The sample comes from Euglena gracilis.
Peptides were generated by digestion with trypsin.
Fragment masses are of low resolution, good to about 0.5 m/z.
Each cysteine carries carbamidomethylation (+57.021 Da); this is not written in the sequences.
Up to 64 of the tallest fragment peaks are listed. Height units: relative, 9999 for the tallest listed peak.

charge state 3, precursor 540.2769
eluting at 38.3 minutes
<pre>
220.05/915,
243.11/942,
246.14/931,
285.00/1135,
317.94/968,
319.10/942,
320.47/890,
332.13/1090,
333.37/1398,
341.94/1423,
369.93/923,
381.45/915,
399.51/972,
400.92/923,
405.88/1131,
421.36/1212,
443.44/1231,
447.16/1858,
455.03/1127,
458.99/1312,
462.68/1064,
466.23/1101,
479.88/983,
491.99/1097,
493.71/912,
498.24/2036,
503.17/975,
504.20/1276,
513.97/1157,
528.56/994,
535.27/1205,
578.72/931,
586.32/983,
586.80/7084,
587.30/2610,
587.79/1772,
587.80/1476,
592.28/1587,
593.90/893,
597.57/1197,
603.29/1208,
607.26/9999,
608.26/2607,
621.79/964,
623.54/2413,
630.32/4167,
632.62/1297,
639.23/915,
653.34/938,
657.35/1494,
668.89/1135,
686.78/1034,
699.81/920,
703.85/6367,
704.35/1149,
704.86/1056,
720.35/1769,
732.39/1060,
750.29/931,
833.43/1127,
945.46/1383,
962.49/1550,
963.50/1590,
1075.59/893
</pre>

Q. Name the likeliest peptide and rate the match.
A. DPFSPLNKLYGPDR - very high, 99%

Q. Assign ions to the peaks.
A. a_3 = 332.13, b_4 = 447.16, y_10++ = 586.80, y_5 = 607.26, y_5 iso1 = 608.26, y_11++ = 630.32, b_6 = 657.35, y_12++ = 703.85, y_6 = 720.35, y_8 = 962.49, y_9 = 1075.59